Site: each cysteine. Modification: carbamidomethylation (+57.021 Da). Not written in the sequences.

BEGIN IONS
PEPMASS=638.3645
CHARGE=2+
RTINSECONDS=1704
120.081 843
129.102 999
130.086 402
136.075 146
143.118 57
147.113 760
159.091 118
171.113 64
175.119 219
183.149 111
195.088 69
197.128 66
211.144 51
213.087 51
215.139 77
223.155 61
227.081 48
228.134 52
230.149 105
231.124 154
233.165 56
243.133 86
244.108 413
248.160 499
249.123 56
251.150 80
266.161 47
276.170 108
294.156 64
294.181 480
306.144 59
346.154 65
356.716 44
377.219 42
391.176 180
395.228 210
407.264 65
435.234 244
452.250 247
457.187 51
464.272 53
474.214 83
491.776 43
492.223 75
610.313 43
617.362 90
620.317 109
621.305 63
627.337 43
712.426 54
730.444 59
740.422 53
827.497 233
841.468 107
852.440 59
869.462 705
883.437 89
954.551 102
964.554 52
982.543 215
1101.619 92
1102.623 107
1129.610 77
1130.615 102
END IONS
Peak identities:
m/z 147.11: y1 +K
m/z 294.18: y2 +F
m/z 407.26: y3 +I
m/z 171.11: b2 +IG
m/z 464.27: b4 +HR
m/z 627.34: b5 +Y
m/z 740.42: b6 +I
m/z 869.46: b7 +E
m/z 435.23: b7++
m/z 982.54: b8 +I
m/z 491.78: b8++
m/z 1129.61: b9 +F
m/z 129.10: y1-H2O
m/z 130.09: y1-NH3
m/z 276.17: y2-H2O
m/z 610.31: b5-NH3
m/z 852.44: b7-NH3
m/z 143.12: a2
m/z 712.43: a6
m/z 841.47: a7
m/z 954.55: a8
m/z 1101.62: a9
m/z 195.09: int(GH)
m/z 215.14: int(IE-CO)
m/z 243.13: int(IE)
m/z 120.08: immonium F
m/z 136.08: immonium Y
m/z 1102.62: a9 M+1
m/z 1130.62: b9 M+1
Possible peptides:
* IGHRYIEIFK [99%]
Elemental formula: C61H94N16O14
Cleavages seen: 7 of 9
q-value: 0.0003

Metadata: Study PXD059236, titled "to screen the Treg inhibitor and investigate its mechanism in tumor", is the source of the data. Taxonomy: Homo sapiens. Digestion enzyme: trypsin. The fragmentation method was HCD, and the measurements were made on Orbitrap Fusion Lumos.